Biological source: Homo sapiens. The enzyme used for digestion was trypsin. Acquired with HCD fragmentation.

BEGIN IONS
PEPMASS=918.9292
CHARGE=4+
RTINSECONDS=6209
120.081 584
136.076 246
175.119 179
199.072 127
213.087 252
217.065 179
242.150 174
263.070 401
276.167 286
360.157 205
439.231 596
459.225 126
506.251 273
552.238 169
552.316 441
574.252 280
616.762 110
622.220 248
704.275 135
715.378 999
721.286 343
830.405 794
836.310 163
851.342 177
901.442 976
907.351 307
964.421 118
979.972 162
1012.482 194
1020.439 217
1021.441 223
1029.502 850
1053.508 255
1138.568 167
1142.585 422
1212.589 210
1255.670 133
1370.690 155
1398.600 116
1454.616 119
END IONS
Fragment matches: {"y1": 175.119, "y2": 276.167, "y3": 439.231, "y4": 552.316, "y5": 715.378, "y6": 830.405, "y7": 901.442, "y8": 1029.502, "y9": 1142.585, "y10": 1255.670, "y11": 1370.690, "y16(2+)": 979.972, "y17(2+)": 1053.508, "y19(2+)": 1138.568, "b2": 263.070, "b5": 622.220, "b6": 721.286, "b7": 836.310, "b8": 907.351, "b9": 1020.439, "b13": 1454.616, "y8-17": 1012.482, "y8-18(2+)": 506.251, "b2-64": 199.072, "int DP": 213.087, "int IQ": 242.150, "int PDF": 360.157, "int PDFV": 459.225, "int PDFVD": 574.252, "immonium F": 120.081, "immonium Y": 136.076, "b9 M+1": 1021.441}
Candidate: M[Oxidation]DPDFVDALTEFGIFSEEDKDIIQADYLYTR - confident
Modified residues: oxidation on M1 | Molecular formula: C165H242N36O57S | Calculated mass: 3671.6865 Da | Precursor error: +0.3 ppm | Backbone bonds with an ion: 21 of 30 | Source protein: Protein adenylyltransferase FICD (FICD, Q9BVA6) | Species: Homo sapiens | Precursor neutral mass: 3671.688 Da